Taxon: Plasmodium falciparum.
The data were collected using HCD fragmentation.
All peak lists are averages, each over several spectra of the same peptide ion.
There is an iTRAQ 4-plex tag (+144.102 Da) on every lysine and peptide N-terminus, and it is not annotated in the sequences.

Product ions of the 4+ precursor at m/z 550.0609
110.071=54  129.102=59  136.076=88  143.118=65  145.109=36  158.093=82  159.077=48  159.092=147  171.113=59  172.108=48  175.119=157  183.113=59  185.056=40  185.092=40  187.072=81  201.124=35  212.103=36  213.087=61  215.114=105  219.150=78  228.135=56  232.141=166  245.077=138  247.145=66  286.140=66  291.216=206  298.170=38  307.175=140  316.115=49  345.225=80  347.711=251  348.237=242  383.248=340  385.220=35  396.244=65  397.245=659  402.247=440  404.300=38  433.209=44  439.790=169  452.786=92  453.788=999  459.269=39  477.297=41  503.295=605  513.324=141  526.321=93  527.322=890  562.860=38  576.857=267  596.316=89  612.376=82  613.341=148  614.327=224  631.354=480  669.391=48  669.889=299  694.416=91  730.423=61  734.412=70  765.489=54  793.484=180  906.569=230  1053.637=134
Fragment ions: 175.119 = y1+ +R, 232.141 = y2+ +G, 345.225 = y3+ +L, 402.247 = y4+ +G, 503.295 = y5+ +T, 631.354 = y6+ +Q, 730.423 = y7+ +V, 694.416 = b3+ +KYN, 347.711 = b3++, 793.484 = b4+ +V, 397.245 = b4++, 906.569 = b5+ +L, 453.788 = b5++, 1053.637 = b6+ +F, 527.322 = b6++, 576.857 = b7++ +V, 612.376 = b8++ +A, 669.889 = b9++ +D, 734.412 = b10++ +E, 158.093 = y1-NH3+, 215.114 = y2-NH3+, 385.220 = y4-NH3+, 613.341 = y6-H2O+, 614.327 = y6-NH3+, 307.175 = y6-H2O++, 765.489 = a4+, 143.118 = int. VA-CO, 159.077 = int. TG, 171.113 = int. VA, 187.072 = int. AD, 219.150 = int. FV-CO, 228.135 = int. VQ, 245.077 = int. DE, 247.145 = int. FV, 286.140 = int. VAD, 316.115 = int. ADE, 433.209 = int. FVAD, 136.076 = Y immonium, 145.109 = tag ion
Rank 1: KYNVLFVADEVQTGLGR, probability 0.99
Modifications: only the fixed ones
Explained intensity: 78%
Species: Plasmodium falciparum